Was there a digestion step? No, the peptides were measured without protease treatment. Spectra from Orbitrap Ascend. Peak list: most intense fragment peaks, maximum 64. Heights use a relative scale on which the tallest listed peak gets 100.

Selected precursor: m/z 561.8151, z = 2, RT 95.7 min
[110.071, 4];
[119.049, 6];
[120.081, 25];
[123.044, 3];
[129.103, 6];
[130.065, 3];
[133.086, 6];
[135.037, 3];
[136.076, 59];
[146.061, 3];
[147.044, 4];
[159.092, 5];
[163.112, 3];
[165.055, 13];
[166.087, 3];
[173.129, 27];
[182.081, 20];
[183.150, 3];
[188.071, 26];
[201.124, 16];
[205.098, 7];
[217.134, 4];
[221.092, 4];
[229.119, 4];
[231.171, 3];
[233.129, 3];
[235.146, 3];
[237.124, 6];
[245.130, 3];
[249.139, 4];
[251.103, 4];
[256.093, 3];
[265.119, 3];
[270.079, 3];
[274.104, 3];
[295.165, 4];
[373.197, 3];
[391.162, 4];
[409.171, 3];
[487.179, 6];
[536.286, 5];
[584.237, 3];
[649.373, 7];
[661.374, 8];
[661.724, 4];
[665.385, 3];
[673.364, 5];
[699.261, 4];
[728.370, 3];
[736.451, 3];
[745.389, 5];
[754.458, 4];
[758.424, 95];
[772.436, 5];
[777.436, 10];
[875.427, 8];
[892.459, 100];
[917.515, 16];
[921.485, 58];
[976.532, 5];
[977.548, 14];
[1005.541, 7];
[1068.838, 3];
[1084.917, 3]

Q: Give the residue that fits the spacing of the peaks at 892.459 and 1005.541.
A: It works out to 113.082, which fits leucine or isoleucine (L/I) (residue mass 113.084).

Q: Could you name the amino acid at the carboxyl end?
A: Valine, V.

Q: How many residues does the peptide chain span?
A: A total of 9 residues.

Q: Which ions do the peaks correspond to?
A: 231.171 (y2 +IV), 245.130 (b2 +FP), 536.286 (b4 +KY), 649.373 (b5 +I), 777.436 (b6 +Q), 892.459 (b7 +D), 1005.541 (b8 +I), 875.427 (b7-NH3), 217.134 (a2), 977.548 (a8), 745.389 (int. PKYIQD), 120.081 (Imm-F), 136.076 (Imm-Y)

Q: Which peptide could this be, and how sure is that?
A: FPKYIQDIV (99%)

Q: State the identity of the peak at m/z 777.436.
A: Peak at m/z 777.436, assigned b6: the first 6 residues (FPKYIQ), charge 1+.

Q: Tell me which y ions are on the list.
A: y2.